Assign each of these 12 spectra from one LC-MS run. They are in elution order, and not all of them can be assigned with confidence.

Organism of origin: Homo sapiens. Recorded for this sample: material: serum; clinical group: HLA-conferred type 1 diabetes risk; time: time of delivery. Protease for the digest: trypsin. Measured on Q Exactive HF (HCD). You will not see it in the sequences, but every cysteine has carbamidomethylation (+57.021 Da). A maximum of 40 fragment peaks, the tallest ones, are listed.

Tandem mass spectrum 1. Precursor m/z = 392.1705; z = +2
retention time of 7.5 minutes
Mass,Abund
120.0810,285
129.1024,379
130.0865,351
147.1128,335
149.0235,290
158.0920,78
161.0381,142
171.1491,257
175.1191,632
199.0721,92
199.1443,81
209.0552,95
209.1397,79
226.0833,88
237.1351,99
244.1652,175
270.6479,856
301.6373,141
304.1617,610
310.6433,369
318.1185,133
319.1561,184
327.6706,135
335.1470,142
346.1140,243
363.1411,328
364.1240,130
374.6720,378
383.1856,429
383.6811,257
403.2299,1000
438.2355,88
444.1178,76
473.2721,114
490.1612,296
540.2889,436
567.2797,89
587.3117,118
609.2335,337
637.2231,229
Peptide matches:
1) M(ox)S(-h2o)ESGFK (confidence 0.85)
Modifications: oxidation on M1 and dehydration on S2
Calculated mass: 782.3269 Da
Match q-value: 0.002
Protein's organism: Homo sapiens
Measured neutral mass: 782.326 Da
Residues the ladder does not order: M1-S2, S4-G5
Ions assigned:
y1-H2O 129.1024
y1-NH3 130.0865
a6 609.2335
y1 147.1128
b5 490.1612
Imm-F 120.0810
b6 637.2231
y5 567.2797
y4 438.2355

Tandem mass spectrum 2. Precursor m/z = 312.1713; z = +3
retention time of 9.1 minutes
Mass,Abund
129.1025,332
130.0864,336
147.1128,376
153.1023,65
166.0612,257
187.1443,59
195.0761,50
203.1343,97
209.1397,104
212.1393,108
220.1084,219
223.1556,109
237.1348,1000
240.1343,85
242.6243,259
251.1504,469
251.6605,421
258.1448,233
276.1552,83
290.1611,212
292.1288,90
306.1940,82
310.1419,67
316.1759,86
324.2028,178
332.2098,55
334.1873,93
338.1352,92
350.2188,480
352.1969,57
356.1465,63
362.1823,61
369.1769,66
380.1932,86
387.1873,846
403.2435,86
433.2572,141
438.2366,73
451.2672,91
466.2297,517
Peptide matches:
1) VHLTPEE(-h2o)K (confidence 0.50)
2) VHLTPE(-h2o)EK (confidence 0.40)
Measured neutral mass: 933.492 Da
Ions assigned, assuming the first:
b2 237.1348
y3 387.1873
y4-H2O 466.2297
b3 350.2188
int. HL 251.1504
y1 147.1128
y1-NH3 130.0864
y1-H2O 129.1025
y4 2+ 242.6243
y2 258.1448
b4-H2O 433.2572
int. HL-CO 223.1556
a2 209.1397
int. HLT-H2O 334.1873
int. PEE(-h2o) 338.1352
b4 451.2672
y2-H2O 240.1343
y3-H2O 369.1769
int. HLT 352.1969
b3-H2O 332.2098

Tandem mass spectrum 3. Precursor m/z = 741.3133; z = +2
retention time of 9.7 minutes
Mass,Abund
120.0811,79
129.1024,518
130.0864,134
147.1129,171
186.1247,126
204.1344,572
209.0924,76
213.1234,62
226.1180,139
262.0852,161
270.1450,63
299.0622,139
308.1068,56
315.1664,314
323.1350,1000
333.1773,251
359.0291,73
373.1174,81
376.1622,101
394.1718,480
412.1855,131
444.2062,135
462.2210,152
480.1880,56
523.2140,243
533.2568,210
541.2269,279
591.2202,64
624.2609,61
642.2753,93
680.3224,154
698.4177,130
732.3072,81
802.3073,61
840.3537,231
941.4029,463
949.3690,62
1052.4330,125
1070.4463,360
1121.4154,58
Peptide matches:
1) AD(-h2o)DKETCFAEEGK (confidence 0.45)
2) ADD(-h2o)KETCFAEEGK (confidence 0.45)
Protein's organism: Homo sapiens
Measured neutral mass: 1480.612 Da
Ions assigned, assuming the first:
y2 204.1344
y1-H2O 129.1024
b4-H2O 394.1718
y8 941.4029
y9 1070.4463
y3-H2O 315.1664
b5 541.2269
y3 333.1773
b5-H2O 523.2140
y7 840.3537
y5 533.2568
y1 147.1129
int. TC 262.0852
y6 680.3224
y4 462.2210
y4-H2O 444.2062
y1-NH3 130.0864
b4 412.1855
y2-H2O 186.1247
y9-H2O 1052.4330
b6 642.2753
precursor-H2O 2+ 732.3072
Imm-F 120.0811
b8 949.3690
b6-H2O 624.2609
b7 802.3073
int. CF 308.1068
int. TCFA 480.1880

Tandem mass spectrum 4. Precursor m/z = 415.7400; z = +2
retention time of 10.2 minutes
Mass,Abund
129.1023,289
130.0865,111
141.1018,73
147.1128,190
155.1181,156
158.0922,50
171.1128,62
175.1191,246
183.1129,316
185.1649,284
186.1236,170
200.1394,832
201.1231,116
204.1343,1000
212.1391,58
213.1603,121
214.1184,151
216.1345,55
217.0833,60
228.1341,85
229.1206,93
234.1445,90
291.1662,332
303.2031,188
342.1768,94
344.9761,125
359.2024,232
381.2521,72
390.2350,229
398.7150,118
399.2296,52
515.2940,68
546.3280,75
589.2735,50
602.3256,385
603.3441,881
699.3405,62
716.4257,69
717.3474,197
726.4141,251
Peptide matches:
1) NLGK(fo)VGSK (confidence 0.90)
Modifications: formylation on K4
Calculated mass: 829.4658 Da
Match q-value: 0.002
Protein's organism: Homo sapiens
Measured neutral mass: 829.465 Da
Residues the ladder does not order: none
Ions assigned:
y6 603.3441
a2 200.1394
y3 291.1662
y1-H2O 129.1023
y4 390.2350
y1 147.1128
y1-NH3 130.0865
y2 234.1445
b2 228.1341
y5 546.3280
y7 716.4257
y2-H2O 216.1345

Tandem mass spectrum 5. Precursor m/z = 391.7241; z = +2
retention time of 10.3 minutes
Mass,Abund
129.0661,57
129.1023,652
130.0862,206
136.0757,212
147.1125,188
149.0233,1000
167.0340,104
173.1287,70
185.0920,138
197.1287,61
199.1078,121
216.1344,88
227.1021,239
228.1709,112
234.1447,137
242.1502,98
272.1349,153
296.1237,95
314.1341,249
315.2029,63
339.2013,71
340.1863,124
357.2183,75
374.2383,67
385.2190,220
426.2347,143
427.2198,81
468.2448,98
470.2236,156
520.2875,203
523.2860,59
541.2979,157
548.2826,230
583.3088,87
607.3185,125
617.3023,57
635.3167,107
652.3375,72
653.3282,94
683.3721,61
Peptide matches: no peptide assigned
Measured neutral mass: 781.434 Da

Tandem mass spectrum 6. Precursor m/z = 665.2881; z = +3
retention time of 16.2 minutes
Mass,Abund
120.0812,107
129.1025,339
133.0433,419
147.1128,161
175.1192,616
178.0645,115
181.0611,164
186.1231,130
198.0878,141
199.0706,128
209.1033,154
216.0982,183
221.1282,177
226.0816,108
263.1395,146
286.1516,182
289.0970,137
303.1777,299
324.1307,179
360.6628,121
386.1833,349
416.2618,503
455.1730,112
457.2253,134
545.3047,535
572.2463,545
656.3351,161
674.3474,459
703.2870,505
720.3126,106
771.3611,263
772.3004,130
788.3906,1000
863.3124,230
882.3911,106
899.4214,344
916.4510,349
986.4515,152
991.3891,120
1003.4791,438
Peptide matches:
1) TFHADMCQSQNEELQR (confidence 0.99)
Modifications: only the fixed ones
Calculated mass: 1992.8418 Da
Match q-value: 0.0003
Protein's organism: Homo sapiens
Measured neutral mass: 1992.842 Da
Residues the ladder does not order: T1-H3, A4-D5
Ions assigned:
y6 788.3906
y1 175.1192
b5 572.2463
y4 545.3047
b6 703.2870
y3 416.2618
y5 674.3474
y8 1003.4791
Imm-C(cam) 133.0433
y7 916.4510
b3 386.1833
y7-NH3 899.4214
y2 303.1777
y6-NH3 771.3611
b7 863.3124
int. QS 216.0982
y2-NH3 286.1516
int. HAD 324.1307
a2 221.1282
y5-H2O 656.3351
int. HA 209.1033
y8-NH3 986.4515
int. QS-H2O 198.0878
int. CQ 289.0970
int. HADM 455.1730
Imm-F 120.0812

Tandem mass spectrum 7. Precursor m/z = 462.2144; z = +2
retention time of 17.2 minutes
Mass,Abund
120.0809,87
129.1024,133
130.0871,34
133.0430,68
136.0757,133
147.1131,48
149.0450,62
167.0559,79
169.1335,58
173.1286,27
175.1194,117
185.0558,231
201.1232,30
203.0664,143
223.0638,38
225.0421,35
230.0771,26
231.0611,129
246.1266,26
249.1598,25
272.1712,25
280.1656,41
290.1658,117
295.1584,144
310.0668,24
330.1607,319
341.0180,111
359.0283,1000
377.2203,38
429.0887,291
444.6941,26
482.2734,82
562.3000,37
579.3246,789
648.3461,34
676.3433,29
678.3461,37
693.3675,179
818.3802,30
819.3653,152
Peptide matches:
1) DDNPN(-nh3)LPR (confidence 0.75)
Measured neutral mass: 922.414 Da
Ions assigned:
y5 579.3246
y6 693.3675
a2 203.0664
b2 231.0611
y1 175.1194
y5 2+ 290.1658
y4 482.2734
y5-NH3 562.3000
y6-NH3 676.3433
y2 272.1712

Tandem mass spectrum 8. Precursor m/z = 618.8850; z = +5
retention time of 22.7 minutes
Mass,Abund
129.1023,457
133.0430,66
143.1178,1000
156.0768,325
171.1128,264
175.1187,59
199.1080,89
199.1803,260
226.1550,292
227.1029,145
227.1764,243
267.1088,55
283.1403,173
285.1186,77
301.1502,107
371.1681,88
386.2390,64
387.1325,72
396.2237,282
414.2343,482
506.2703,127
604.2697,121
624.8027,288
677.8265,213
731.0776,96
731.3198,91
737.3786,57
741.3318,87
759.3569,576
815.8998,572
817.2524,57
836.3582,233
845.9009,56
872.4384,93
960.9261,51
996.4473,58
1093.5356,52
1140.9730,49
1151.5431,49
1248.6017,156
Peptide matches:
1) AVGDKLPECEADDGCPKPPEIAHGYVEH (confidence 0.90)
Modifications: only the fixed ones
Calculated mass: 3089.3859 Da
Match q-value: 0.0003
Protein's organism: Homo sapiens
Measured neutral mass: 3089.389 Da
Residues the ladder does not order: A1-V2, G3-L6, P7-E8, C9-E10, G14-C15, P16-K17, P19-A22, G24-V26
Ions assigned:
a2 143.1178
int. GDKL 414.2343
y1 156.0768
y11 2+ 624.8027
b2 171.1128
y22 3+ 836.3582
y11 1248.6017
y5 604.2697
int. GDK 301.1502
y6 2+ 371.1681
y6 741.3318
y2 285.1186
int. PEC 387.1325
Imm-C(cam) 133.0430
y18 2+ 996.4473
y13 2+ 737.3786
y15 2+ 845.9009
y2-H2O 267.1088
y17 2+ 960.9261
y10 1151.5431
y20 2+ 1140.9730

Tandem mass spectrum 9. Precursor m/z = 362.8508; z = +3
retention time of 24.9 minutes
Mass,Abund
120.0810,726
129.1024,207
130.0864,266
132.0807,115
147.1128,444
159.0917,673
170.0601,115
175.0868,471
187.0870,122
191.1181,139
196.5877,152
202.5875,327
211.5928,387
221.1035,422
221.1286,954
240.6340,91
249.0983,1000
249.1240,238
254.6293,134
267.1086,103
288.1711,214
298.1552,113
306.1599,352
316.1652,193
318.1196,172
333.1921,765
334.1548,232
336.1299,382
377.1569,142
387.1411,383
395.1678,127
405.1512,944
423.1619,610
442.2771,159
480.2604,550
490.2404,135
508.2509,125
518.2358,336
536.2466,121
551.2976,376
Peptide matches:
1) EHS(-h2o)SLAFWK (confidence 0.65)
2) EHSS(-h2o)LAFWK (confidence 0.15)
3) E(-h2o)HSSLAFWK (confidence 0.10)
Protein's organism: Homo sapiens
Measured neutral mass: 1085.531 Da
Ions assigned, assuming the first:
b2-H2O 249.0983
b4-H2O 405.1512
y2 333.1921
Imm-F 120.0810
Imm-W 159.0917
b4 423.1619
y3 480.2604
y1 147.1128
b3 336.1299
y4 551.2976
int. FW-CO 306.1599
b5-H2O 518.2358
y1-NH3 130.0864
int. FW 334.1548
y1-H2O 129.1024
y2-NH3 316.1652
b3-H2O 318.1196
a4 395.1678
a5 508.2509
b5 536.2466
b2 267.1086
y3 2+ 240.6340

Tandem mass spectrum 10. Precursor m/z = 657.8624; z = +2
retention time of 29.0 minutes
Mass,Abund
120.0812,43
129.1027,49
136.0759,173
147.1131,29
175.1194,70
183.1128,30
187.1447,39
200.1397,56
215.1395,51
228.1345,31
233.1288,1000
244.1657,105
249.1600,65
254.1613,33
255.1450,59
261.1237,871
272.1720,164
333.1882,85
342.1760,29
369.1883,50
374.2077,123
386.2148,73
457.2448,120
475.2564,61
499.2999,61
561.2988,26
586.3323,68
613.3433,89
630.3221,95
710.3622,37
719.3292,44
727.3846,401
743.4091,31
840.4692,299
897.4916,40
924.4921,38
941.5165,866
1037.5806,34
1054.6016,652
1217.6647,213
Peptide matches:
1) PYITINNLNPR (confidence 0.99)
Modifications: none
Calculated mass: 1313.7092 Da
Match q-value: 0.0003
Measured neutral mass: 1313.710 Da
Residues the ladder does not order: none
Ions assigned:
a2 233.1288
b2 261.1237
y8 941.5165
y9 1054.6016
y6 727.3846
y7 840.4692
y10 1217.6647
Imm-Y 136.0759
y2 272.1720
b3 374.2077
b4-H2O 457.2448
y5 613.3433
y3 386.2148
y1 175.1194
b4 475.2564
y4 499.2999
y2-NH3 255.1450
int. IN-CO 200.1397
int. IT 215.1395
y3-NH3 369.1883
int. IT-CO 187.1447
y8-NH3 924.4921
y6-NH3 710.3622
y9-NH3 1037.5806
y2-H2O 254.1613
int. IN 228.1345
int. INN 342.1760

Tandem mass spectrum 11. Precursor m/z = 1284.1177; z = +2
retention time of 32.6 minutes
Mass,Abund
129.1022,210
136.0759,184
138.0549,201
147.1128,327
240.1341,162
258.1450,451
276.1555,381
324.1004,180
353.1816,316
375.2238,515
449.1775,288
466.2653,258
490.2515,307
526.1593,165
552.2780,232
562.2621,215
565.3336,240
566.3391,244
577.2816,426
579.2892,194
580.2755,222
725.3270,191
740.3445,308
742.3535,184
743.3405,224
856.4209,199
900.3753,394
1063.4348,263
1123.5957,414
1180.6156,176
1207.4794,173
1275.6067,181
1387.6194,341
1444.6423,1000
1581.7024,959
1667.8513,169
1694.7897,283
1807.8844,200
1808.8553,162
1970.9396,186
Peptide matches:
1) SANGPGLYLIHGPNLYCYSDVEK (confidence 0.99)
Modifications: only the fixed ones
Calculated mass: 2566.2162 Da
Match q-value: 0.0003
Protein's organism: Homo sapiens
Measured neutral mass: 2566.221 Da
Residues the ladder does not order: S1-L7, P13-L15
Ions assigned:
y12 1444.6423
y13 1581.7024
y3 375.2238
y2-H2O 258.1450
y5 577.2816
b11 1123.5957
y7 900.3753
y2 276.1555
y11 1387.6194
y1 147.1128
y6 740.3445
y4 490.2515
y14 1694.7897
y8 1063.4348
b8-NH3 743.3405
b7-NH3 580.2755
y1-H2O 129.1022
y15 1807.8844
b9-NH3 856.4209
b7-H2O 579.2892
y16 1970.9396
b8-H2O 742.3535
Imm-Y 136.0759
precursor-NH3 2+ 1275.6067
int. YC 324.1004
b12 1180.6156
b16 1667.8513
int. CYSD 526.1593

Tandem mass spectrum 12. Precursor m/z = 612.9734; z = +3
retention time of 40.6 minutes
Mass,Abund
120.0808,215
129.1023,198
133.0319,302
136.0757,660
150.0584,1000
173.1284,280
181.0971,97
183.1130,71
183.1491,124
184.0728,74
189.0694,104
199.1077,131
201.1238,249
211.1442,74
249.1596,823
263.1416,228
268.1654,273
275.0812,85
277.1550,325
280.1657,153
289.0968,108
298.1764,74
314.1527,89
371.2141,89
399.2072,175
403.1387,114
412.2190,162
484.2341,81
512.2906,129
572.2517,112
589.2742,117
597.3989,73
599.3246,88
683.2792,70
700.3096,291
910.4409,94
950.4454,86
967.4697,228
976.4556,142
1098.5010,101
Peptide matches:
1) IYPTVNCQPLGMISLM (confidence 0.85)
Modifications: only the fixed ones
Calculated mass: 1835.8984 Da
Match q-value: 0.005
Protein's organism: Homo sapiens
Measured neutral mass: 1835.898 Da
Residues the ladder does not order: I1-Y2, P3-Q8, P9-S14
Ions assigned:
y1 150.0584
a2 249.1596
Imm-Y 136.0757
b2 277.1550
int. PTVNCQ 700.3096
int. TV-CO 173.1284
int. PLG 268.1654
int. TV 201.1238
y2 263.1416
int. PLGM 399.2072
int. PTVN 412.2190
int. PTV-H2O 280.1657
b8 976.4556
int. PT 199.1077
int. PLGMI 512.2906
int. PL-CO 183.1491
int. NCQ 403.1387
int. PTVNC 572.2517
int. CQ 289.0968
int. GM 189.0694
int. PT-H2O 181.0971
int. PLGMIS 599.3246
int. NC 275.0812
int. PTV 298.1764
int. PL 211.1442
int. TV-H2O 183.1130